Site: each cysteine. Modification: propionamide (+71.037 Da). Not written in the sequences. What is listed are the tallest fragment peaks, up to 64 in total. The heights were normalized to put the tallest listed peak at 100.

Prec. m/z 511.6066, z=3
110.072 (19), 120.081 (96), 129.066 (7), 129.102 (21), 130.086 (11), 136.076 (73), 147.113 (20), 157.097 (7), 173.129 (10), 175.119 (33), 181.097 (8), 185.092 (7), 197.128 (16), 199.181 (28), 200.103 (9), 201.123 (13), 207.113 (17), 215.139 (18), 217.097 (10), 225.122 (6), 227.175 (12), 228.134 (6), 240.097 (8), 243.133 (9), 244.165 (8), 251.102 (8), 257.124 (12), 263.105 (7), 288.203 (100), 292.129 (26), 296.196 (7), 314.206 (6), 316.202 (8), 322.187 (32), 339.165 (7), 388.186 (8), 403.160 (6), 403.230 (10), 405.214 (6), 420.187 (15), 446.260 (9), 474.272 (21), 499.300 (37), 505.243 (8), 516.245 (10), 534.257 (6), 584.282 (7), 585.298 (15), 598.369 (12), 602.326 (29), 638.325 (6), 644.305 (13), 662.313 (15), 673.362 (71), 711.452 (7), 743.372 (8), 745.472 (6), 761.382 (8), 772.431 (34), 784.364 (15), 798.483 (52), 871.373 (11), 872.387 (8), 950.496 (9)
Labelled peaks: 175.119 y1 | 288.203 y2 | 403.230 y3 | 474.272 y4 | 602.326 y5 | 673.362 y6 | 772.431 y7 | 243.133 b2 | 534.257 b4 | 662.313 b5 | 761.382 b6 | 585.298 y5-NH3 | 225.122 b2-H2O | 388.186 b3-H2O | 516.245 b4-H2O | 644.305 b5-H2O | 743.372 b6-H2O | 215.139 a2 | 200.103 internal-AQ | 228.134 internal-QV | 257.124 internal-QQ | 292.129 internal-YQ | 405.214 internal-LYQ | 420.187 internal-YQQ | 136.076 imm Y
Call: ELYQQVVAQADLR
Certainty: 99%
Other possibilities: nothing close
Chemical formula: C67H109N19O22
Theoretical neutral mass: 1531.7995 Da
Precursor error: -1.0 ppm
Explained intensity: 49%
Cleavages seen: 10 of 12
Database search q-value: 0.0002
From protein: Spectrin beta chain, erythrocytic (SPTB, P11277)
Organism: Homo sapiens
Measured neutral mass: 1531.798 Da
Residues whose order the peaks leave open: E1-L2, Y3-Q4

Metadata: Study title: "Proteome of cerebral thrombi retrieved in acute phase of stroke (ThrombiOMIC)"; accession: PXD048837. The biological material was derived from Homo sapiens. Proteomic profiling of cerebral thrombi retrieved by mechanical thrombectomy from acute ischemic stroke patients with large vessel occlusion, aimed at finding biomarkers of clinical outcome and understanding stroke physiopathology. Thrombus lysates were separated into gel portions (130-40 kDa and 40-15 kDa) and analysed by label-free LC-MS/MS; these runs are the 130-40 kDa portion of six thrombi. Experimental condition: material: cerebral thrombus; clinical group: acute ischemic stroke with large vessel occlusion; treatment: mechanical thrombectomy; extract: gel portion 130-40 kDa, in-gel tryptic digest. Digestion protease: trypsin. Fragmentation: HCD; instrument: Q Exactive.